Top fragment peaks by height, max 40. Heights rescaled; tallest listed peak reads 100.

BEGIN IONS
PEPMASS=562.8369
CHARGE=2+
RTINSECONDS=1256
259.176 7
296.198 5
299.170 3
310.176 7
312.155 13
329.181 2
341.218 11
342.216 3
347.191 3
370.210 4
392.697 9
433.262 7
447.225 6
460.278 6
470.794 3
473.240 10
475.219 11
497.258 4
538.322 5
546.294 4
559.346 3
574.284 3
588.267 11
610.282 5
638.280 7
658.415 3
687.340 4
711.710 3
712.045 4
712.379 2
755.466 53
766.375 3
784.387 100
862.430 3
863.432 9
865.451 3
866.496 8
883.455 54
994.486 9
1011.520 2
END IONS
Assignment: AGLQPVVLEAK [secure, 99%]
Formula: C51H89N13O15 | Precursor mass error: -0.8 ppm | Explained intensity: 25% | Protein match: Histidine ammonia-lyase (hutH, Q1D6R1) | Protein positions: 181-191 | Organism: Myxococcus xanthus | Order taken from the database: A1-Q4, E9-K11
Explained peaks: 296.198 PVV internal; 299.170 GLQ internal; 329.181 y3-18; 342.216 a4; 347.191 y3; 370.210 b4; 433.262 y8-18^2; 460.278 y4; 538.322 PVVLE internal; 559.346 y5; 658.415 y6; 755.466 y7; 866.496 y8-17
Probably mixed in: LQVPVDYYK [z=2] - 310.176 y2; 341.218 b3; 473.240 y3; 588.267 y4; 687.340 y5; 784.387 y6; 883.455 y7; 1011.520 y8

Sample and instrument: The sample under study is from Myxococcus xanthus. Cells with biotin 100 µM and cephalexin 35 µg/ml for 4 h; RIPA lysis, streptavidin bead enrichment, on-bead trypsin digest, C18 desalting; nanoLC C18 40 min gradient, Orbitrap Exploris 480, data-dependent acquisition. Recorded for this sample: material: cells; treatment: biotin 100 µM and cephalexin 35 µg/ml; time: 4 h; medium: 1% CTT liquid medium; extract: streptavidin enrichment of biotinylated proteins, on-bead tryptic digest. Digestion was done with trypsin. The measurements used Orbitrap Exploris 480 as the mass spectrometer and HCD for fragmentation.